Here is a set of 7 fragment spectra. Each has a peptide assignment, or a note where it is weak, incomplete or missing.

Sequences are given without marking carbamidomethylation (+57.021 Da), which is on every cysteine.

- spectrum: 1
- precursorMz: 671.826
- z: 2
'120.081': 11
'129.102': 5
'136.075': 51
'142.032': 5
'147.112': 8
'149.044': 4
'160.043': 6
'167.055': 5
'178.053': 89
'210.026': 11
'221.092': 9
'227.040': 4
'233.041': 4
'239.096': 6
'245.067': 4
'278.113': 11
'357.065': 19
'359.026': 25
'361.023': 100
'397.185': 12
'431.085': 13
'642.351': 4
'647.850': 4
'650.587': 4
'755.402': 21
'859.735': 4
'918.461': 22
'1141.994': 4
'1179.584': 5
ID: YGGFYTQEHIK (confidence 99%)
Modified residues: none; Formula: C63H87N15O18
Interpreted peaks: F immonium = 120.081, y1-H2O = 129.102, Y immonium = 136.075, y1 = 147.112, b2 = 221.092, b3 = 278.113, y6 = 755.402, y7 = 918.461, y10 = 1179.584

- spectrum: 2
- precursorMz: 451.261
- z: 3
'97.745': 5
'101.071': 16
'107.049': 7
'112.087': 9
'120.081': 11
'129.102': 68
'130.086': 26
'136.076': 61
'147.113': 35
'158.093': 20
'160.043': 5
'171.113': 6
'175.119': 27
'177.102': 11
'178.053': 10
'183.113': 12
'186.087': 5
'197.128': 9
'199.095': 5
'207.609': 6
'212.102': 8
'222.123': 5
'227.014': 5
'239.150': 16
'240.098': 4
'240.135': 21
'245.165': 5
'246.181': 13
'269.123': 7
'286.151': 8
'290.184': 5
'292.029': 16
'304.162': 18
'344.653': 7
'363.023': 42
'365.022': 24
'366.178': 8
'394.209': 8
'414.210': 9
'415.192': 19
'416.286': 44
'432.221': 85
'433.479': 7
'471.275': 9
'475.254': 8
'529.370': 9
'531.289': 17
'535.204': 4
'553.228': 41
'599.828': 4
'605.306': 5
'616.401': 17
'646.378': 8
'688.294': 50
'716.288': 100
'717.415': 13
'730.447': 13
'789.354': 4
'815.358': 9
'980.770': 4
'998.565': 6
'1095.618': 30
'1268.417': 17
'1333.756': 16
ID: QKPGPNNSLGLVK (confidence 99%)
Modified residues: none; Formula: C59H102N18O18
Interpreted peaks: a1 = 101.071, b2-H2O++ = 120.081, y1-H2O = 129.102, y1-NH3 = 130.086, y1 = 147.113, b2-H2O = 239.150, b2-NH3 = 240.135, y2 = 246.181, int GPN = 269.123, int PGPN = 366.178, b4-NH3 = 394.209, y4 = 416.286, y9++ = 471.275, y5 = 529.370, b6-NH3 = 605.306, y6 = 616.401, y7 = 730.447, y10 = 998.565, y11 = 1095.618

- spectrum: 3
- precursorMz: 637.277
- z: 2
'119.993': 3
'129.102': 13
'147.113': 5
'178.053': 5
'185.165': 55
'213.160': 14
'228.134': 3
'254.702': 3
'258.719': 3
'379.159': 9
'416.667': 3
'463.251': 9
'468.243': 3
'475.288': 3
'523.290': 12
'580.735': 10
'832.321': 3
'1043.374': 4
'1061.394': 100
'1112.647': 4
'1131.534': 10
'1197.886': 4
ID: LVGGDSDEHGCK (confidence 90%)
Modified residues: only the fixed ones; Formula: C50H80N16O21S
Interpreted peaks: y1-H2O = 129.102, y1 = 147.113, a2 = 185.165, b2 = 213.160, y7++ = 416.667, y11++ = 580.735, y7 = 832.321, y10-H2O = 1043.374, y10 = 1061.394

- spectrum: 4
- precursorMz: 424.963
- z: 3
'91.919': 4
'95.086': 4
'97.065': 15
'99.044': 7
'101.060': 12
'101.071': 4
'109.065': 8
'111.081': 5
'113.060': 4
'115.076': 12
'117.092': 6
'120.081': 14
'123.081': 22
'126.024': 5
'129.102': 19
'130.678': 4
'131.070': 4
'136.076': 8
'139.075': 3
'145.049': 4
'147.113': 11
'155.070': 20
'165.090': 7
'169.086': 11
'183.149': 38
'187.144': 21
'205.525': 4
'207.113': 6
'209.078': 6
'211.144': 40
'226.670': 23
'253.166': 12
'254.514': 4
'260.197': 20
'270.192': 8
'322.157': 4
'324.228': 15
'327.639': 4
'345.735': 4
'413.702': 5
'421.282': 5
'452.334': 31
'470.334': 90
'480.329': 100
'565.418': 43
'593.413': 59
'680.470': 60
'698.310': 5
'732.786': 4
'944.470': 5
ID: IRPLLPLPLLK (confidence 99%)
Modified residues: none; Formula: C63H113N15O12
Interpreted peaks: y1-H2O = 129.102, y1 = 147.113, int PL-CO = 183.149, y3++ = 187.144, int PL = 211.144, b2-NH3 = 253.166, y2 = 260.197, b2 = 270.192, int PLL = 324.228, b6++ = 345.735, int PLLP = 421.282, a4 = 452.334, y4 = 470.334, b4 = 480.329, a5 = 565.418, b5 = 593.413, y6 = 680.470

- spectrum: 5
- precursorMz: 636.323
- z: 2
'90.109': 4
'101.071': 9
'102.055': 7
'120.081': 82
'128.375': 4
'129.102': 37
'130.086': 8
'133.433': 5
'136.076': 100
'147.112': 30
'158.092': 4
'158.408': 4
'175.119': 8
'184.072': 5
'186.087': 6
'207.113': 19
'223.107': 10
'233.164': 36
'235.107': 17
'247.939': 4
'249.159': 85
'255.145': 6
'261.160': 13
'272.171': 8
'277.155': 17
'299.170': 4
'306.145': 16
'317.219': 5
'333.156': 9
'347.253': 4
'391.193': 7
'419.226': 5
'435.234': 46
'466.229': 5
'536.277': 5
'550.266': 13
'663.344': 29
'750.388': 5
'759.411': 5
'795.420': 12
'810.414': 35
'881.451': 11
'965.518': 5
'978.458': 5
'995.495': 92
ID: YINAFIDYPR (confidence 99%)
Modified residues: none; Formula: C61H86N14O16
Interpreted peaks: F immonium = 120.081, Y immonium = 136.076, y1-NH3 = 158.092, y1 = 175.119, int NA = 186.087, int FI-CO = 233.164, a2 = 249.159, y2-NH3 = 255.145, int FI = 261.160, y2 = 272.171, b2 = 277.155, int INA = 299.170, int NAF = 333.156, b3 = 391.193, y3 = 435.234, y4 = 550.266, y5 = 663.344, y6 = 810.414, y7 = 881.451, y8-NH3 = 978.458, y8 = 995.495

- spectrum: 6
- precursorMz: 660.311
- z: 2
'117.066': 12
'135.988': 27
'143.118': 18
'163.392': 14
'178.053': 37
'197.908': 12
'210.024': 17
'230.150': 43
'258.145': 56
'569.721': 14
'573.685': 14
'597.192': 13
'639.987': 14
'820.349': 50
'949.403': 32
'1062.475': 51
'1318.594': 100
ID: KEYWAHTDNR (confidence 60%)
Interpreted peaks: a2 = 230.150, b2 = 258.145, y8 = 1062.475

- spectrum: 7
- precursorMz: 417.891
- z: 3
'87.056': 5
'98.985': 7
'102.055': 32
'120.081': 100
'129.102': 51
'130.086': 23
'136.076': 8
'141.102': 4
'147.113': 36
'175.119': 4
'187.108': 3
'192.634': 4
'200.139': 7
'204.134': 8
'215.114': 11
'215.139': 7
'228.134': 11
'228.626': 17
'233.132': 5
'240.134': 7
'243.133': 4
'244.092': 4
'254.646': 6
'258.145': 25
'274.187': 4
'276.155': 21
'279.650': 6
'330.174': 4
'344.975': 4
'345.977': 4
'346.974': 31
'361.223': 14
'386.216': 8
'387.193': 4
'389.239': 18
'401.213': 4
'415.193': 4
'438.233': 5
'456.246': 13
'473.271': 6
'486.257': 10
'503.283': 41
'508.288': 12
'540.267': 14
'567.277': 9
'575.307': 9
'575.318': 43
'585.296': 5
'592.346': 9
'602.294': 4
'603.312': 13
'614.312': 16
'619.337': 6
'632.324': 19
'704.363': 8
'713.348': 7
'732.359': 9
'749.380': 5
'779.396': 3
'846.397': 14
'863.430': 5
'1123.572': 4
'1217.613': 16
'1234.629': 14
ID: KKTDFENLEK (confidence 99%)
Modified residues: none; Formula: C55H90N14O19
Interpreted peaks: N immonium = 87.056, E immonium = 102.055, F immonium = 120.081, b2++ = 129.102, y1-NH3 = 130.086, y1 = 147.113, int LE-CO = 215.139, b4-H2O++ = 228.134, b4-NH3++ = 228.626, int LE = 243.133, int EN = 244.092, y2-H2O = 258.145, y2 = 276.155, y3 = 389.239, b4-NH3 = 456.246, b4 = 473.271, y4-NH3 = 486.257, y4 = 503.283, b5-NH3 = 603.312, y5-H2O = 614.312, y5 = 632.324, b6-NH3 = 732.359, b6 = 749.380, y6 = 779.396, b7-NH3 = 846.397, b7 = 863.430, y9 = 1123.572

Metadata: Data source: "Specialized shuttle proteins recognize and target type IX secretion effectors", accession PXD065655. Origin (species): Flavobacterium johnsoniae. Cleaved with trypsin. The experiment used Q Exactive Plus as its mass spectrometer. Charge deconvolution was applied to those fragments whose charge was readable.